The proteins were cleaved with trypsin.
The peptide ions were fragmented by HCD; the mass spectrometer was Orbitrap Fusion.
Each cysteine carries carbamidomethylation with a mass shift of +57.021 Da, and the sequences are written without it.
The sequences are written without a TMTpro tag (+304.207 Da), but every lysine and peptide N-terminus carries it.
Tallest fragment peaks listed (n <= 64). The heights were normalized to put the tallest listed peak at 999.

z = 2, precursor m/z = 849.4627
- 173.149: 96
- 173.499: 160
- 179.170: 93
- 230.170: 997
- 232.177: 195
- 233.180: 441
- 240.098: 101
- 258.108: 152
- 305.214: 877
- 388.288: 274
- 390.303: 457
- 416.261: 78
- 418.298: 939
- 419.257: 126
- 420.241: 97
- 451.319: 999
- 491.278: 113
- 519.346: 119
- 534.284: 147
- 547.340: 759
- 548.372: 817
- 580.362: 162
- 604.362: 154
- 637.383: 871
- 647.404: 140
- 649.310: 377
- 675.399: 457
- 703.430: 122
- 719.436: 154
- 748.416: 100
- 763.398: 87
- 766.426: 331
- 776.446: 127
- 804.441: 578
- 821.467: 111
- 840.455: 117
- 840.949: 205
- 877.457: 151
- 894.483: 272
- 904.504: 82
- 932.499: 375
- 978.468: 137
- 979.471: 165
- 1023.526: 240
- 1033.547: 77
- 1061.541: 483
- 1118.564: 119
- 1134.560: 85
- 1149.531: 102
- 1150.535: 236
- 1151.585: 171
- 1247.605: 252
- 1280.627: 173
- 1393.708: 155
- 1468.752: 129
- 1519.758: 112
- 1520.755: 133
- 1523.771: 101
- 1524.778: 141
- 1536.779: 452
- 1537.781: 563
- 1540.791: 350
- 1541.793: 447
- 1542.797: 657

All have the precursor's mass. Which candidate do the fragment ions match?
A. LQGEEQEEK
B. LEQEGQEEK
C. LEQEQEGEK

C, sequence LEQEQEGEK. b and y ions that find a matching peak: 6 for A, 12 for B and 16 for C.

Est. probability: 99%
Fragment assignments: [(451.319, "y1"), (418.298, "b1"), (305.214, "cleaved tag"), (637.383, "y3"), (547.340, "b2"), (804.441, "b4"), (1061.541, "b6"), (675.399, "b3"), (390.303, "a1"), (932.499, "b5"), (766.426, "y4"), (894.483, "y5"), (1247.605, "b8"), (1023.526, "y6"), (840.949, "p-NH3++"), (1280.627, "y8"), (1151.585, "y7"), (580.362, "y2"), (258.108, "int EQ"), (877.457, "y5-NH3"), (647.404, "a3"), (776.446, "a4"), (519.346, "a2"), (1118.564, "b7"), (840.455, "p-H2O++"), (240.098, "int EQ-H2O"), (748.416, "y4-H2O"), (1134.560, "y7-NH3"), (904.504, "a5"), (1033.547, "a6")]